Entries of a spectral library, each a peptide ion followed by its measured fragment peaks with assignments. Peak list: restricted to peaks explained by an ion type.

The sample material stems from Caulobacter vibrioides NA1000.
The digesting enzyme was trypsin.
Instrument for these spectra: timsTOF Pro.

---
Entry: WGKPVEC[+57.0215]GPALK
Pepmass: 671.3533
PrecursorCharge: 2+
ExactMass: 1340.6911
mz_values: [282.180, 323.168, 355.180, 372.203, 452.226, 469.262, 485.307, 541.292, 549.799, 568.329, 645.340, 697.362, 774.380, 970.504, 1341.700]
intensity_values: [4, 4, 15, 4, 2, 2, 4, 4, 23, 3, 2, 2, 8, 73, 100]
ion: ["int(PAL)", "y6++", "b3-NH3", "b3", "b4-NH3", "b4", "y5", "y10-NH3++", "y10++", "b5", "y6", "b6", "y7", "y9", "p"]
Estimated probability: 0.99

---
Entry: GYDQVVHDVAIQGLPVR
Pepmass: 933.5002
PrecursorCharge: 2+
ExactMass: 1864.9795
mz_values: [336.120, 371.242, 464.178, 541.347, 546.223, 563.248, 662.313, 669.406, 799.372, 853.525, 914.397, 924.985, 952.597, 1067.619, 1068.627, 1204.683, 1303.750, 1530.885, 1865.992]
intensity_values: [1, 2, 2, 1, 1, 3, 2, 2, 2, 2, 2, 1, 2, 1, 1, 4, 2, 2, 100]
ion: ["b3", "y3", "b4", "y5", "b5-NH3", "b5", "b6", "y6", "b7", "y8", "b8", "p-NH3++", "y9", "y10", "y10 iso1", "y11", "y12", "y14", "p"]
Estimated probability: 0.99

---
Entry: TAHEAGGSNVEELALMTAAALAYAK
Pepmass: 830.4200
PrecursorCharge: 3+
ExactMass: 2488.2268
mz_values: [218.149, 381.213, 404.175, 452.245, 454.201, 505.777, 527.242, 565.334, 591.753, 636.373, 639.297, 707.408, 731.350, 778.456, 825.346, 879.493, 924.422, 981.493, 1010.533, 1053.467, 1123.613, 1182.496, 1295.595, 1366.624, 1479.708]
intensity_values: [19, 18, 11, 26, 11, 13, 28, 12, 94, 35, 20, 83, 13, 71, 26, 85, 20, 12, 74, 79, 25, 17, 31, 100, 33]
ion: ["y2", "y3", "b9-H2O++", "y4", "b10-NH3++", "y10++", "b11++", "y5", "b12++", "y6", "b13-H2O++", "y7", "b15-H2O++", "y8", "b9", "y9", "b10", "y20-H2O++", "y10", "b11", "y11", "b12", "b13", "b14", "b15"]
Estimated probability: 0.99

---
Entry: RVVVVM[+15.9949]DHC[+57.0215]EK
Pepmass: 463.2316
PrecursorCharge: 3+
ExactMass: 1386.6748
mz_values: [327.248, 336.123, 338.220, 355.245, 426.320, 427.140, 436.183, 454.320, 536.357, 553.385, 573.239, 688.270, 751.447, 771.307, 815.448, 835.306]
intensity_values: [47, 13, 13, 52, 48, 10, 28, 100, 12, 69, 33, 14, 25, 32, 16, 24]
ion: ["a3", "y5-NH3++", "b3-NH3", "b3", "a4", "int(HC[+57.0215]E)", "y3", "b4", "b5-NH3", "b5", "y4", "y5", "b7-CH4SO", "y6-CH4SO", "b7", "y6"]
Estimated probability: 0.99